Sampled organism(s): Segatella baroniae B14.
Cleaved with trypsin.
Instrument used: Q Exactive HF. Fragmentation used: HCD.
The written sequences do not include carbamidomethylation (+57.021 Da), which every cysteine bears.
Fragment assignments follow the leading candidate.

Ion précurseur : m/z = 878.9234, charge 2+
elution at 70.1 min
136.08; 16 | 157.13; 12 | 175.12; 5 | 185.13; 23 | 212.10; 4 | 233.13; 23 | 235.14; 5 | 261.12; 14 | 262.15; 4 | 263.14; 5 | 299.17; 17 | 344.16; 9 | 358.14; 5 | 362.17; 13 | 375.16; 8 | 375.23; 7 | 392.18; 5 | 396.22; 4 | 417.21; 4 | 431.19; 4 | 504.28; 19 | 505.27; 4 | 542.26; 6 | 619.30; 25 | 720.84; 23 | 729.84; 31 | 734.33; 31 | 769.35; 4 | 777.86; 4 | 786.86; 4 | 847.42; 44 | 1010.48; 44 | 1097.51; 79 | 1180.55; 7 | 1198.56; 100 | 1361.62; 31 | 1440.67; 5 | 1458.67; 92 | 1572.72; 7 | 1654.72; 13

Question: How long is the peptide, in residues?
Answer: Length: 15 residues.

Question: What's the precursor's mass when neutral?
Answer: 1755.832 Da, i.e. (m/z − 1.00728) × 2.

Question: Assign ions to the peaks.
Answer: y1 +R = 175.12 | y2 +S = 262.15 | y3 +L = 375.23 | y4 +E = 504.28 | y5 +D = 619.30 | y6 +D = 734.33 | y7 +L = 847.42 | y8 +Y = 1010.48 | y9 +S = 1097.51 | y10 +T = 1198.56 | y11 +Y = 1361.62 | y12 +P = 1458.67 | y12(2+) = 729.84 | y13 +N = 1572.72 | y13(2+) = 786.86 | b2 +LA = 185.13 | b3 +N = 299.17 | b4 +P = 396.22 | y10-H2O = 1180.55 | y12-H2O = 1440.67 | y12-H2O(2+) = 720.84 | y13-H2O(2+) = 777.86 | b5-NH3 = 542.26 | a2 = 157.13 | int NP = 212.10 | int PY-CO = 233.13 | int PY = 261.12 | int PYT-H2O = 344.16 | int PYT = 362.17 | int YLD = 392.18 | imm Y = 136.08

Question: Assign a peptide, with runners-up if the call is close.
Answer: LANPYTSYLDDELSR, very high, 99%

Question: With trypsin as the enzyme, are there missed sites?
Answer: Missed sites: 0.